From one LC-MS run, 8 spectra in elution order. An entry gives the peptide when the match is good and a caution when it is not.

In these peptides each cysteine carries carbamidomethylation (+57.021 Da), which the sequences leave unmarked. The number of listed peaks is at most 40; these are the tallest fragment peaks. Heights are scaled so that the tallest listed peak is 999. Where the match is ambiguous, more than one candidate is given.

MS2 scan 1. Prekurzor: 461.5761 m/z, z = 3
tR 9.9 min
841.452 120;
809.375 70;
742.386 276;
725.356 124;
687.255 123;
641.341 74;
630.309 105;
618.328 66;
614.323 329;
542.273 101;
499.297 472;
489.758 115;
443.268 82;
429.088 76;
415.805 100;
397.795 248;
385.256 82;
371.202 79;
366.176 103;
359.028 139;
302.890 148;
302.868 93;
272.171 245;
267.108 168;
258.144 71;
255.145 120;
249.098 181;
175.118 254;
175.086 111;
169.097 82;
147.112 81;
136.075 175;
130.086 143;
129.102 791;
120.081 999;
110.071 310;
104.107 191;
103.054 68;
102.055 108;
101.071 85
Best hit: FKEHVQN(+0.98)NLPR
P(correct): 95%
Close rivals: FKEHVQNN(+0.98)LPR (prob. 5%)
The doubt is over which residue is modified.
Formula: C61H95N19O18 | Cleavages seen: 9 of 10
Matched peaks (best match): imm F = 120.081, y4 = 499.297, y5 = 614.323, imm H = 110.071, y6 = 742.386, y1 = 175.118, y2 = 272.171, internal EH-H2O = 249.098, internal EH = 267.108, y6-NH3 = 725.356, y2-NH3 = 255.145, y7 = 841.452, y8^2 = 489.758, imm E = 102.055, internal EHV = 366.176, b4 = 542.273, imm Q = 101.071, y3 = 385.256, b5 = 641.341, internal KE = 258.144, y10^2 = 618.328

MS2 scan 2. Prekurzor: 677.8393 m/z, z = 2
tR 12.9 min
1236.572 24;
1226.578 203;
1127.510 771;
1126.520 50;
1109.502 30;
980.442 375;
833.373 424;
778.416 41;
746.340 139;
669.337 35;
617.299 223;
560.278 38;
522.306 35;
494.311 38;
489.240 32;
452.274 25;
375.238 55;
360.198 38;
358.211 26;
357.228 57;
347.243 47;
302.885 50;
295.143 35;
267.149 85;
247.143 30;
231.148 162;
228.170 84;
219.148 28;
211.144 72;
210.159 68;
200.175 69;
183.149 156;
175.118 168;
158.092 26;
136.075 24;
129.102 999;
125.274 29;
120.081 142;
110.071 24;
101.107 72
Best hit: KVFFSEGAQ(+0.98)ANR
P(correct): 85%
Close rivals: KVFFSEGAQAN(+0.98)R (prob. 10%)
The doubt is over which residue is modified.
Formula: C60H91N17O19 | Cleavages seen: 10 of 11
Matched peaks (best match): y10 = 1127.510, y8 = 833.373, y9 = 980.442, y6 = 617.299, y11 = 1226.578, y1 = 175.118, imm F = 120.081, y7 = 746.340, internal FF-CO = 267.149, b2 = 228.170, a1 = 101.107, b2-NH3 = 211.144, a2 = 200.175, b2-H2O = 210.159, b3-H2O = 357.228, b3 = 375.238, a3 = 347.243, a4 = 494.311, y3 = 360.198, y5 = 560.278, internal FF = 295.143, b4 = 522.306, y4 = 489.240, internal VF = 247.143, y10-H2O = 1109.502, internal VF-CO = 219.148, b3-NH3 = 358.211, y1-NH3 = 158.092

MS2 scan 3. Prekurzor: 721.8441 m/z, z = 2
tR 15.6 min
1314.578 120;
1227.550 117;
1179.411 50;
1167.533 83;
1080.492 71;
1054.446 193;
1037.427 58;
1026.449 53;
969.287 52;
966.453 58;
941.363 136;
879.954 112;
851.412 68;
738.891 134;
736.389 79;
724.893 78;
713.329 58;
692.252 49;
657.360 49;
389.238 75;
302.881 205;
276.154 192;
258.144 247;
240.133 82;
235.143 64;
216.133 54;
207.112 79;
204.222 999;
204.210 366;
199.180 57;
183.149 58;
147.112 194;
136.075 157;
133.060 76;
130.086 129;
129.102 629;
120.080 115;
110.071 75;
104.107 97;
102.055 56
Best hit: KSFNDDAM(+31.99)LIEK
P(correct): 85%
Close rivals: something unlisted (prob. 15%)
Formula: C61H99N15O23S | Cleavages seen: 9 of 11
Matched peaks: y1-H2O = 129.102, y2-H2O = 258.144, y1 = 147.112, b9 = 1054.446, y2 = 276.154, b8 = 941.363, y1-NH3 = 130.086, y11 = 1314.578, y10 = 1227.550, imm F = 120.080, b10 = 1167.533, y6 = 736.389, y3 = 389.238, y9 = 1080.492, y7 = 851.412, precursor-NH3^2 = 713.329, b9-NH3 = 1037.427, imm E = 102.055, b2 = 216.133, a9 = 1026.449

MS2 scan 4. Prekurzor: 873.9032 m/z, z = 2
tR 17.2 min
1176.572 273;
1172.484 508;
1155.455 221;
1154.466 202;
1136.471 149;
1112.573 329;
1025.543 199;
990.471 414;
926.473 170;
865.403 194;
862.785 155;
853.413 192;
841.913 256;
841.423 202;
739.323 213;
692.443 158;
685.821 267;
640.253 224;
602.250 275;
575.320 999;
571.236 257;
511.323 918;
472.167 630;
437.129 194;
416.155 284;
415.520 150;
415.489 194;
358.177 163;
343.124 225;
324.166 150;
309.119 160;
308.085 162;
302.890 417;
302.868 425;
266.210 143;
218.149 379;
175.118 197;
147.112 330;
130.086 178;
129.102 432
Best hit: (+42.01)-QGDEVSVHYDPM(+15.99)IAK
P(correct): 90%
Formula: C75H115N19O27S | Cleavages seen: 8 of 14
Matched peaks: y5 = 575.320, y5-CH4SO = 511.323, b4 = 472.167, b10 = 1172.484, y1-H2O = 129.102, y8 = 990.471, y2 = 218.149, y1 = 147.112, y10-CH4SO = 1112.573, internal HYD = 416.155, y10 = 1176.572, b5 = 571.236, b3 = 343.124, b6-H2O = 640.253, b10-NH3 = 1155.455, b7-H2O = 739.323, b10-H2O = 1154.466, y9-CH4SO = 1025.543, y7 = 853.413, y1-NH3 = 130.086, y8-CH4SO = 926.473, internal PM(+15.99)I = 358.177, internal SVH = 324.166

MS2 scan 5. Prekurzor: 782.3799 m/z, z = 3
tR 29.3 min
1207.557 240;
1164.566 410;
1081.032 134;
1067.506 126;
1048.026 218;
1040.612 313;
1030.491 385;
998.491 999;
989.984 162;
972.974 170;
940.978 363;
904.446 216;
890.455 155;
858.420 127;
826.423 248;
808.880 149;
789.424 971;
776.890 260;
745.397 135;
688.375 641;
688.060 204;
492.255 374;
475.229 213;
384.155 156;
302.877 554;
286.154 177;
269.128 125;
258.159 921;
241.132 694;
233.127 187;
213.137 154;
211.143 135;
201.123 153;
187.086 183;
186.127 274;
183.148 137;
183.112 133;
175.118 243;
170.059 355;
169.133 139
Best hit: none found

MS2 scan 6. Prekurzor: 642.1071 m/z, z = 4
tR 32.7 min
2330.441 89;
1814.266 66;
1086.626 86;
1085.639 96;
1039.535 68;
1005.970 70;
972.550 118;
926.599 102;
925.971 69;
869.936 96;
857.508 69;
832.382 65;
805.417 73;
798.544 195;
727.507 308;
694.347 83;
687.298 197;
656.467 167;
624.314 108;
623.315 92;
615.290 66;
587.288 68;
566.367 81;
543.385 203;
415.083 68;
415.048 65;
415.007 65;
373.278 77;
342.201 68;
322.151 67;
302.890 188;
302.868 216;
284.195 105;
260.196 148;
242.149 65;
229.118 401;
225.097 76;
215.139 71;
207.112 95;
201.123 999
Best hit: DLLPSHSTIAKESVCQAALGLILK via the M+1 peak
P(correct): 90%
Formula: C113H194N30O35S | Cleavages seen: 11 of 23
Matched peaks: a2 = 201.123, b2 = 229.118, y7 = 727.507, y5 = 543.385, y8 = 798.544, y6 = 656.467, y2 = 260.196, internal PSHSTI+i = 624.314, internal LGL = 284.195, y9 = 926.599, internal PSHSTI = 623.315, y10 = 1086.626, y3 = 373.278, internal SH = 225.097, internal TI = 215.139, y16^2 = 857.508, b3 = 342.201, internal PSH = 322.151, internal ALG = 242.149

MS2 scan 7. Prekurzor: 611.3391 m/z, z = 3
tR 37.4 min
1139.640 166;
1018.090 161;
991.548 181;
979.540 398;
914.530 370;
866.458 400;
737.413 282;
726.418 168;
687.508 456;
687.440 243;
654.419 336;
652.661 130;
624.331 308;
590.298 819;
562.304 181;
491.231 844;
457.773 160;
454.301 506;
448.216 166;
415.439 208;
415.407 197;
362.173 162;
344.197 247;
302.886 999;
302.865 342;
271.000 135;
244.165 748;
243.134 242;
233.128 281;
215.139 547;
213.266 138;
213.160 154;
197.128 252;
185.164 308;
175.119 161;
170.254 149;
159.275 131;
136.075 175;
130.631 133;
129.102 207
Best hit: (+26.02)-LFGM(+15.99)VLGSAPYTVPLPK
P(correct): 40%
Close rivals: something unlisted (prob. 60%)
Matched peaks: b4 = 491.231, b5 = 590.298, y2 = 244.165, y4 = 454.301, y8 = 914.530, y6 = 654.419, b3 = 344.197, y1-H2O = 129.102, a5 = 562.304, imm Y = 136.075, y8^2 = 457.773

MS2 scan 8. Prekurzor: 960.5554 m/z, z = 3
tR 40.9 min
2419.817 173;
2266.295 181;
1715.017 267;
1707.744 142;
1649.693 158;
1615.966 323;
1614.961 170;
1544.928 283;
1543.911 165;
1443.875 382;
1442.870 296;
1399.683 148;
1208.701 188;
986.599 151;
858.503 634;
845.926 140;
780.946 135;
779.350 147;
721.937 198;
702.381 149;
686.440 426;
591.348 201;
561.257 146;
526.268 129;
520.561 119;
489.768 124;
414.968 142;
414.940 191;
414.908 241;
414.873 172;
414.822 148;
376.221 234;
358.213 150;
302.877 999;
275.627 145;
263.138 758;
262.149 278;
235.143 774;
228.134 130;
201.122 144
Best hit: YVLSPYTLNLVATPLFVKPGIPFSIK via the M+2 peak
P(correct): 60%
Close rivals: YVLSPYTLN(+0.98)LVATPLFVKPGIPFSIK via the M+1 peak (prob. 25%)
Either deamidation, or the instrument picked a heavier isotope.
Matched peaks (best match): a2 = 235.143, b2 = 263.138, y8 = 858.503, y13+i = 1443.875, y15+i = 1615.966, y13 = 1442.870, b3 = 376.221, y5 = 591.348, y13^2 = 721.937, y15 = 1614.961, y14 = 1543.911, y9 = 986.599, b3-H2O = 358.213, internal PYTLNL = 702.381

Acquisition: The sample derives from Mus musculus. The protein sample was treated with trypsin for digestion. MS instrument: Q Exactive | fragmentation: HCD.